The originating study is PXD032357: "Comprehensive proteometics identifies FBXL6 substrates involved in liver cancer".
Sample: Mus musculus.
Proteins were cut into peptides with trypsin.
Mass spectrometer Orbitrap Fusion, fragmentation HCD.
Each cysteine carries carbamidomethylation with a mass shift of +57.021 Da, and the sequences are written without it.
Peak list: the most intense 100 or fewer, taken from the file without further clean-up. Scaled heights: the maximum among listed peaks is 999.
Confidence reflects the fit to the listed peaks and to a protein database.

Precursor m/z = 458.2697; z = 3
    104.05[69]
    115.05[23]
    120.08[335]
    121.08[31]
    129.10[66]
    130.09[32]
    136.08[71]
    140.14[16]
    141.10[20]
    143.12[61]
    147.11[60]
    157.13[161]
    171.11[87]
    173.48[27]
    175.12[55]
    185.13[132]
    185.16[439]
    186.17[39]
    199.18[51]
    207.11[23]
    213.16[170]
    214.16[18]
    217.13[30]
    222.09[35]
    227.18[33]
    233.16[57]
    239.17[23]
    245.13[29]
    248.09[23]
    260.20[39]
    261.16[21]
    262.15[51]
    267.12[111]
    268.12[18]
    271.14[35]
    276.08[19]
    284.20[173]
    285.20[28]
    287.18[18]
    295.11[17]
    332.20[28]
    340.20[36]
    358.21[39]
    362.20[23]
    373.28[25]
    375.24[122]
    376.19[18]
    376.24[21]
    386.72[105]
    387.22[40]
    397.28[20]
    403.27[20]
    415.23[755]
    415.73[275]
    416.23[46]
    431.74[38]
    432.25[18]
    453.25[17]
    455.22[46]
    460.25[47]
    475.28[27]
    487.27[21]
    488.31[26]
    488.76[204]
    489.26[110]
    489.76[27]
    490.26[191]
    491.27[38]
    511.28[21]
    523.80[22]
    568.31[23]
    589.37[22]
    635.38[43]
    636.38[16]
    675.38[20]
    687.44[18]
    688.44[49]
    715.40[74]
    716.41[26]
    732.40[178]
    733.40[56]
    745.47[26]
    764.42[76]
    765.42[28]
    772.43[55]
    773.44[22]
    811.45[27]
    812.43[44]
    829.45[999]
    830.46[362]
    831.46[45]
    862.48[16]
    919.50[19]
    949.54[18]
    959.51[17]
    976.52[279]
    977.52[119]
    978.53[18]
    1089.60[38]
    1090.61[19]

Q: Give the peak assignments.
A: 175.12 y1 +R, 262.15 y2 +S, 375.24 y3 +I, 490.26 y4 +D, 732.40 y5 +K(+114.04), 829.45 y6 +P, 415.23 y6^2, 976.52 y7 +F, 488.76 y7^2, 1089.60 y8 +L, 213.16 b2 +IV, 284.20 b3 +A, 397.28 b4 +L, 245.13 y2-NH3, 358.21 y3-NH3, 811.45 y6-H2O, 812.43 y6-NH3, 185.16 a2, 143.12 int(VA-CO), 157.13 int(AL-CO), 171.11 int(VA), 185.13 int(AL), 233.16 int(LF-CO), 261.16 int(LF), 332.20 int(ALF), 340.20 int(PK(+114.04)), 455.22 int(PK(+114.04)D), 487.27 int(FPK(+114.04)), 568.31 int(PK(+114.04)DI), 120.08 immonium F, 121.08 immonium F isotope, 186.17 a2 isotope, 214.16 b2 isotope, 285.20 b3 isotope, 376.24 y3 isotope, 415.73 y6^2 isotope, 416.23 y6^2 2nd isotope, 489.26 y7^2 isotope, 489.76 y7^2 2nd isotope, 491.27 y4 isotope, 733.40 y5 isotope, 830.46 y6 isotope, 831.46 y6 2nd isotope, 977.52 y7 isotope, 978.53 y7 2nd isotope, 1090.61 y8 isotope

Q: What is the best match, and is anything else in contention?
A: {"IVALFPK(+114.04)DISR": "99%"}

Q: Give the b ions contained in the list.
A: b2, b3 and b4.